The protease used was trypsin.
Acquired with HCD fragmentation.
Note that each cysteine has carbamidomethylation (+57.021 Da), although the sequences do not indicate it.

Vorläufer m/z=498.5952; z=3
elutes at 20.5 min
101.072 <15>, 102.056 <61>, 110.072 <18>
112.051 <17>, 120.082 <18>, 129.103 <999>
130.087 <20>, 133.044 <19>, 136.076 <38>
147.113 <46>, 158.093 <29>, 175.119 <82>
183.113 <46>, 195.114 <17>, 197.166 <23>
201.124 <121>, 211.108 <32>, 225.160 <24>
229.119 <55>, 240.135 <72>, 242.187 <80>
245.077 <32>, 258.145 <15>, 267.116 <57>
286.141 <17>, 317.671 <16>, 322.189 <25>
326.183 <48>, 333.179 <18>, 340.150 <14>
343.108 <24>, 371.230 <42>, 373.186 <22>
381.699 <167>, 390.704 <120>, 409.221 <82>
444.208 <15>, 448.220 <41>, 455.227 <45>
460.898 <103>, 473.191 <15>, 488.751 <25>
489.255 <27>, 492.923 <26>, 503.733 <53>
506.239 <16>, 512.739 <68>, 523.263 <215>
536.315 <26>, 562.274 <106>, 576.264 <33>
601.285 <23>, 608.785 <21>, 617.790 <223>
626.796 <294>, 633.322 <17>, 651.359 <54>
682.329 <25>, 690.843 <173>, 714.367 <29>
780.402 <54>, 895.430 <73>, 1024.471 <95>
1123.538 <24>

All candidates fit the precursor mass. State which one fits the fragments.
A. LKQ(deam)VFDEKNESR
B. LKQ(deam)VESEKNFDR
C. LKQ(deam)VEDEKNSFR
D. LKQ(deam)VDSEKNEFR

LKQ(deam)VEDEKNSFR (C).

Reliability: almost certain, 99%
Peak annotations:
imm E: 102.06
imm F: 120.08
y_1-NH3: 158.09
y_1: 175.12
internal-Q(deam)V-CO: 201.12
b_2-NH3: 225.16
internal-Q(deam)V: 229.12
b_2: 242.19
internal-ED: 245.08
internal-KQ(deam): 258.15
y_5-NH3^2: 317.67
y_2: 322.19
y_5^2: 326.18
b_3: 371.23
y_6-H2O^2: 381.70
y_6^2: 390.70
y_3: 409.22
y_7^2: 448.22
y_11^3: 460.90
internal-Q(deam)VED: 473.19
y_8-H2O^2: 503.73
y_4-NH3: 506.24
y_8^2: 512.74
y_4: 523.26
y_9^2: 562.27
y_10-H2O^2: 617.79
y_10^2: 626.80
y_5: 651.36
y_11-NH3^2: 682.33
y_11^2: 690.84
b_6: 714.37
y_6: 780.40
y_7: 895.43
y_8: 1024.47
y_9: 1123.54